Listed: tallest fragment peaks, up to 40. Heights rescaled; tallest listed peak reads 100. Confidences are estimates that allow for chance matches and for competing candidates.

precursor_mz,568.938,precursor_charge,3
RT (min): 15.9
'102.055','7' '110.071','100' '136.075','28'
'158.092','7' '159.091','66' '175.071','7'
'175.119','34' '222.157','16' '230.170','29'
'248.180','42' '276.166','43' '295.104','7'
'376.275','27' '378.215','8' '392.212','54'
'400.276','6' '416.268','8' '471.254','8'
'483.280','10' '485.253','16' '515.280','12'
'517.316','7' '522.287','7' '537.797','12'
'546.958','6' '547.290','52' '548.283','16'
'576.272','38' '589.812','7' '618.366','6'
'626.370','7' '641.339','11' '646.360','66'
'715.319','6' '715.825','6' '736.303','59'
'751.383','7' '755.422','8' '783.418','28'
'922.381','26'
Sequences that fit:
1. [TMT6plex]-SVTEHWC[Carbamidomethyl]GGGETR	99%
Formula: C68[13C]4H110N21[15N]O24S
Bond coverage: 8 of 12
Protein: Formate dehydrogenase-N subunit alpha (fdnG, A0ABX6NIA5)
Protein positions: 885-897
Precursor neutral mass: 1703.792 Da
Specificity: one end was not made by the enzyme
Residues the ladder does not order: S1-V2, G8-E11
Annotated peaks: 175.119 = y1+, 276.166 = y2+, 576.272 = y6+, 736.303 = y7+, 922.381 = y8+, 416.268 = b2+, 517.316 = b3+, 646.360 = b4+, 783.418 = b5+, 392.212 = b5++, 485.253 = b6++, 715.319 = b11++, 158.092 = y1-NH3+, 618.366 = a4+, 755.422 = a5+, 102.055 = imm(E), 110.071 = imm(H), 159.091 = imm(W), 230.170 = tag ion, 715.825 = b11++ iso1

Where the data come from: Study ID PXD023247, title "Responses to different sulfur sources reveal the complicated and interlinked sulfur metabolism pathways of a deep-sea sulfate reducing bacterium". Taxonomy: Oceanidesulfovibrio marinus. Recorded for this sample: run type: fraction series; strain: CS1; material: cells. Digestion enzyme: trypsin. Mass spectrometer Q Exactive Plus, fragmentation HCD.